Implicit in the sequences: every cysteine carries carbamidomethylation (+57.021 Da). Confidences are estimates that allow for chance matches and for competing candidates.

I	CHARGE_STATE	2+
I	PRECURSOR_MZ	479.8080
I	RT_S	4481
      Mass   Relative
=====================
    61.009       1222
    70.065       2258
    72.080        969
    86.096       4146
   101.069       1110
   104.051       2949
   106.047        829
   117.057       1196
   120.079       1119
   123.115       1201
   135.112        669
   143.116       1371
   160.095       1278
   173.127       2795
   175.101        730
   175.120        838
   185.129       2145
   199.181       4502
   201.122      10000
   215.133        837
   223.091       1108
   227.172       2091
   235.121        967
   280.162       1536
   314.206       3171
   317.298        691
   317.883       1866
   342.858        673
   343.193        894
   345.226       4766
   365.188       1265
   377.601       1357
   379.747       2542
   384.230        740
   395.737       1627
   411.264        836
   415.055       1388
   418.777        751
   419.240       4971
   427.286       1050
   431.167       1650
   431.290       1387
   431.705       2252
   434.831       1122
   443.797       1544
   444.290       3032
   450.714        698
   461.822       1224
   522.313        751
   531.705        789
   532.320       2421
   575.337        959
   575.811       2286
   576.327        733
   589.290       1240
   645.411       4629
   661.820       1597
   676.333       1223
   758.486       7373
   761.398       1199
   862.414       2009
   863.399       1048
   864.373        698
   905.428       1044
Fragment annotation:
y1: 175.120
y3: 419.240
y4: 532.320
y5: 645.411
y6: 758.486
y6++: 379.747
b2: 201.122
b3: 314.206
b4: 427.286
a2: 173.127
immonium P: 70.065
immonium V: 72.080
immonium L/I: 86.096
immonium F: 120.079
Top hit: TVLIIPFR
Confidence: 0.98
Mods: none | Share of listed intensity explained: 40% | Cleavages seen: 5 of 7 | From protein: Nicalin (L484_016307, W9S647) | Residues whose order the peaks leave open: T1-V2, P6-F7

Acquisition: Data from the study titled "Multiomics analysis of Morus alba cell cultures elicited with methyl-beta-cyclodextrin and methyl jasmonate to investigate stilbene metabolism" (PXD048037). The sample originates from Morus alba. Digestion: trypsin. The instrument in this experiment was 6550 iFunnel Q-TOF LC/MS; ions were fragmented by CID.